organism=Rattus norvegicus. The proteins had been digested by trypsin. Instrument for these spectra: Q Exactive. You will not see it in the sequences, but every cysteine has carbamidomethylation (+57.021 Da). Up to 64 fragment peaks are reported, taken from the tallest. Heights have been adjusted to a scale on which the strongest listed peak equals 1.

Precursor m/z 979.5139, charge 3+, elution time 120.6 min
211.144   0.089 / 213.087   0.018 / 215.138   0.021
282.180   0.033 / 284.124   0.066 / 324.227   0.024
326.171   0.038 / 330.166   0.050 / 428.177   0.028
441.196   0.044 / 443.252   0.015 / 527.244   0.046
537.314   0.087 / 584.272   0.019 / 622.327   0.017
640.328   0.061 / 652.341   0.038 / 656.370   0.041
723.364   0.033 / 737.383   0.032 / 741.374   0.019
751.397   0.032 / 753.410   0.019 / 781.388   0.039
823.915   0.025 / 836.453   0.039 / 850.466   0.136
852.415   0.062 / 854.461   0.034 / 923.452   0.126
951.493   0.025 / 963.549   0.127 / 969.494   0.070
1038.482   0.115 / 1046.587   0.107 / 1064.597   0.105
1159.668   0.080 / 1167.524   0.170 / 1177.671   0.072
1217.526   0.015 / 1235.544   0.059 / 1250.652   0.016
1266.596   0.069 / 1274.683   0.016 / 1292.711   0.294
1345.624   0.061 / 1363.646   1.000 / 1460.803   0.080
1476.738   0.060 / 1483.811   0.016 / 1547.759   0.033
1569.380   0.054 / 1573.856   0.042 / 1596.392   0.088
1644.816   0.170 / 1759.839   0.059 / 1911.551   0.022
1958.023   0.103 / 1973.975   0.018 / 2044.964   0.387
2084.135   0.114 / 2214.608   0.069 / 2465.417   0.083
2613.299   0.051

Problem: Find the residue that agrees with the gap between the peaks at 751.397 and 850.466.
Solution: They sit 99.069 apart, and that matches valine (V) (residue mass 99.068).

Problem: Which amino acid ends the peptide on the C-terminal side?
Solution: The residue is lysine (K).

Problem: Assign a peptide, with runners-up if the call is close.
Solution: {"LPIPDSQVLTIDPALPVEDAAEDYARK": "98%"}

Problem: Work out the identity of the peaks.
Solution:
* 211.14 = b2
* 213.09 = int(PD)
* 215.14 = int(LT)
* 282.18 = int(PAL)
* 284.12 = int(DPA)
* 324.23 = b3
* 326.17 = int(IPD)
* 330.17 = int(TID)
* 428.18 = int(PDSQ)
* 441.20 = int(PVED)
* 443.25 = int(LTID)
* 527.24 = int(PDSQV)
* 537.31 = y4
* 584.27 = y10^2
* 640.33 = int(PDSQVL)
* 652.34 = y5
* 751.40 = b7
* 781.39 = y6
* 850.47 = b8
* 852.42 = y7
* 923.45 = y8
* 963.55 = b9
* 1038.48 = y9
* 1046.59 = b10-18
* 1064.60 = b10
* 1159.67 = b11-18
* 1167.52 = y10
* 1177.67 = b11
* 1266.60 = y11
* 1274.68 = b12-18
* 1292.71 = b12
* 1345.62 = y12-18
* 1363.65 = y12
* 1460.80 = b14
* 1476.74 = y13
* 1547.76 = y14
* 1644.82 = y15
* 1759.84 = y16
* 1973.98 = y18
* 2613.30 = y24

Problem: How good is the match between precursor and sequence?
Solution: Calculation gives m/z 979.5132, hence an error of +0.7 ppm.

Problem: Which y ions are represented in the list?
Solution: y4, y5, y6, y7, y8, y9, y10, y11, y12, y13, y14, y15, y16, y18 and y24.